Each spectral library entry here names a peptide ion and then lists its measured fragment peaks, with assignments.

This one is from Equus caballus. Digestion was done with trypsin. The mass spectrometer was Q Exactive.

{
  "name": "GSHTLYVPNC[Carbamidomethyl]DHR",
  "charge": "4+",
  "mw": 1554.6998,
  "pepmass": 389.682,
  "moz": [130.086, 132.081, 136.076, 147.113, 155.093, 156.077, 158.092, 167.082, 175.119, 181.097, 184.108, 187.087, 187.144, 193.108, 212.103, 216.113, 221.103, 225.098, 234.098, 235.144, 239.114, 244.108, 246.099, 252.146, 264.109, 277.141, 282.119, 294.167, 295.151, 312.178, 333.192, 339.141, 355.175, 365.157, 372.134, 383.168, 385.219, 419.203, 422.276, 427.205, 437.215, 442.241, 450.246, 468.257, 478.241, 487.161, 496.252, 501.211, 501.277, 511.261, 529.274, 532.288, 537.303, 587.236, 613.309, 623.302, 631.320, 641.303, 659.315, 684.251, 701.279, 712.247, 798.327, 798.331],
  "intensity": [16, 8, 63, 31, 4, 4, 6, 14, 48, 3, 6, 4, 4, 3, 20, 15, 6, 5, 4, 7, 6, 15, 6, 4, 3, 4, 6, 8, 4, 100, 3, 5, 5, 16, 3, 16, 4, 5, 3, 4, 5, 6, 5, 6, 17, 12, 13, 6, 4, 4, 9, 3, 5, 18, 3, 3, 5, 7, 13, 8, 35, 10, 4, 5],
  "ion": ["", "", "Y immonium", "", "", "", "y1-NH3", "", "y1", "", "internal-PN-CO", "", "", "", "internal-PN", "", "internal-HT-H2O", "internal-SH", "", "", "internal-HT", "", "", "", "b3-H2O", "", "b3", "y2-H2O", "y2-NH3", "y2", "", "", "a4", "b4-H2O", "internal-PNC[Carbamidomethyl]", "b4", "", "", "", "y3", "", "", "", "a5", "b5-H2O", "internal-PNC[Carbamidomethyl]D", "b5", "", "", "", "", "", "", "y4", "", "", "a6", "b6-H2O", "b6", "y5-NH3", "y5", "", "", "y6"]
}
P(correct): 99%

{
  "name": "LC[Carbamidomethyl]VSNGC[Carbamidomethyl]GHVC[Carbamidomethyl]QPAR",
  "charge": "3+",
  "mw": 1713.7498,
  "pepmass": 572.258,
  "moz": [130.087, 130.106, 131.118, 133.043, 136.076, 141.102, 147.113, 157.134, 175.119, 180.077, 183.113, 215.086, 223.108, 232.111, 235.144, 242.150, 244.166, 246.128, 257.096, 259.104, 260.107, 263.140, 274.122, 274.187, 279.145, 310.176, 313.187, 326.183, 331.234, 343.209, 464.286, 471.269, 621.304, 631.298, 681.281, 712.282, 730.367, 867.426, 894.431, 924.446, 1141.495],
  "intensity": [17, 12, 100, 27, 48, 17, 39, 19, 53, 26, 12, 13, 84, 53, 29, 11, 21, 24, 29, 13, 14, 22, 57, 7, 16, 55, 14, 15, 11, 58, 43, 16, 15, 65, 16, 15, 48, 20, 14, 40, 15],
  "ion": ["", "", "", "C(cam) immonium", "", "", "", "", "y1", "", "", "", "", "", "", "", "", "a2", "", "internal-SNG", "", "", "b2", "", "", "", "", "y3-NH3", "", "y3", "", "y4", "", "", "", "", "y6", "y7", "", "y8", "y10"]
}
P(correct): 99%

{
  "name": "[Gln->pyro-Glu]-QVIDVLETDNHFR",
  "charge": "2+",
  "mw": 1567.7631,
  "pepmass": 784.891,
  "moz": [136.076, 143.118, 147.113, 175.119, 183.076, 183.113, 185.165, 187.108, 200.103, 201.123, 215.103, 221.026, 229.119, 243.117, 243.134, 282.182, 296.197, 300.192, 322.188, 324.192, 328.187, 393.213, 411.223, 439.219, 459.246, 510.292, 530.285, 538.289, 573.290, 688.315, 789.365, 804.421, 900.392, 918.407, 1031.492, 1130.552, 1245.583],
  "intensity": [16, 15, 5, 37, 8, 19, 8, 39, 20, 10, 12, 9, 95, 13, 11, 9, 14, 9, 16, 45, 11, 24, 11, 100, 10, 13, 14, 15, 50, 13, 44, 9, 10, 53, 61, 13, 10],
  "ion": ["", "", "", "y1", "", "a2", "", "internal-DV-CO", "", "internal-ID-CO", "internal-DV", "", "internal-ID", "", "internal-LE", "", "a3", "", "y2", "b3", "internal-VID", "", "a4", "b4", "y3", "a5", "", "b5", "y4", "y5", "y6", "", "y7-H2O", "y7", "y8", "y9", "y10"]
}
P(correct): 99%

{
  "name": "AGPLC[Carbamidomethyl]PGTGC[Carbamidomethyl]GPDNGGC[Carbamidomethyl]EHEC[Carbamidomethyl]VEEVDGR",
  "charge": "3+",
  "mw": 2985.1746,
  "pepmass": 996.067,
  "moz": [133.043, 138.055, 155.082, 158.092, 168.065, 175.119, 183.149, 186.076, 204.088, 211.144, 215.114, 220.528, 226.119, 228.171, 232.140, 240.170, 250.156, 268.165, 278.113, 280.165, 289.097, 295.140, 300.137, 311.207, 315.112, 339.203, 347.167, 356.229, 357.158, 363.202, 371.175, 446.236, 471.238, 473.180, 499.234, 575.278, 704.320, 742.285, 803.386, 963.417, 1092.464, 1229.517, 1632.625, 1746.667, 2488.949],
  "intensity": [20, 30, 14, 7, 7, 11, 33, 3, 10, 21, 8, 8, 53, 11, 100, 6, 5, 8, 13, 5, 9, 8, 5, 40, 6, 20, 18, 12, 6, 6, 12, 13, 13, 6, 14, 12, 16, 12, 7, 15, 14, 10, 6, 6, 7],
  "ion": ["C(cam) immonium", "", "internal-GP", "y1-NH3", "", "y1", "internal-PL-CO", "", "", "internal-PL", "y2-NH3", "", "b3", "", "y2", "", "", "internal-GPL", "", "", "", "", "", "a4", "internal-C[Carbamidomethyl]PG", "b4", "y3", "", "", "", "internal-PLC[Carbamidomethyl]", "y4", "a5", "internal-PGTGC[Carbamidomethyl]", "b5", "y5", "y6", "", "y7", "y8", "y9", "y10", "y14", "y15", ""]
}
P(correct): 99%

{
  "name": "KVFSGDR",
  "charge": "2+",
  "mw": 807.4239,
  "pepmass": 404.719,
  "moz": [130.087, 130.106, 136.076, 150.066, 157.108, 158.093, 167.093, 175.119, 178.061, 183.149, 193.951, 195.088, 200.176, 207.113, 210.160, 211.144, 215.956, 221.827, 228.171, 231.150, 234.997, 260.088, 269.928, 273.120, 286.927, 287.938, 291.932, 305.949, 309.942, 311.938, 330.141, 347.167, 385.256, 407.157, 417.173, 434.200, 563.258, 564.241, 581.268, 612.383, 663.310, 680.337, 690.320],
  "intensity": [3, 6, 15, 3, 3, 13, 5, 54, 6, 27, 4, 14, 4, 3, 6, 5, 10, 3, 4, 3, 10, 3, 3, 5, 7, 15, 7, 3, 11, 7, 7, 3, 3, 3, 8, 20, 5, 8, 100, 5, 3, 46, 6],
  "ion": ["", "", "", "", "y1-H2O", "y1-NH3", "", "y1", "", "", "", "", "a2", "", "b2-H2O", "b2-NH3", "", "", "b2", "", "", "internal-SGD", "", "y2-NH3", "", "", "", "", "", "", "y3-NH3", "y3", "", "internal-FSGD", "y4-NH3", "y4", "y5-H2O", "y5-NH3", "y5", "", "y6-NH3", "y6", ""]
}
P(correct): 99%

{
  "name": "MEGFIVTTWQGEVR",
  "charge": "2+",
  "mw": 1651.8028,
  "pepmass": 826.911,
  "moz": [136.076, 138.055, 159.092, 175.119, 177.103, 183.113, 183.149, 187.072, 188.075, 201.124, 233.095, 233.165, 239.114, 261.091, 261.160, 274.119, 274.188, 277.118, 280.112, 318.112, 318.182, 323.208, 334.140, 354.142, 372.153, 437.186, 460.252, 465.181, 588.309, 771.383, 774.387, 875.438, 976.486, 1075.555, 1188.637, 1392.728],
  "intensity": [49, 18, 23, 70, 16, 16, 17, 9, 28, 27, 51, 36, 23, 79, 19, 28, 32, 10, 26, 99, 28, 16, 39, 15, 21, 61, 25, 21, 18, 15, 25, 28, 95, 100, 43, 16],
  "ion": ["", "", "W immonium", "y1", "", "internal-VT-H2O", "", "internal-EG", "", "internal-VT", "a2", "internal-FI-CO", "", "b2", "internal-FI", "", "y2", "", "", "b3", "internal-GFI", "", "internal-EGF", "", "", "a4", "y4", "b4", "y5", "", "y6", "y7", "y8", "y9", "y10", "y12"]
}
P(correct): 99%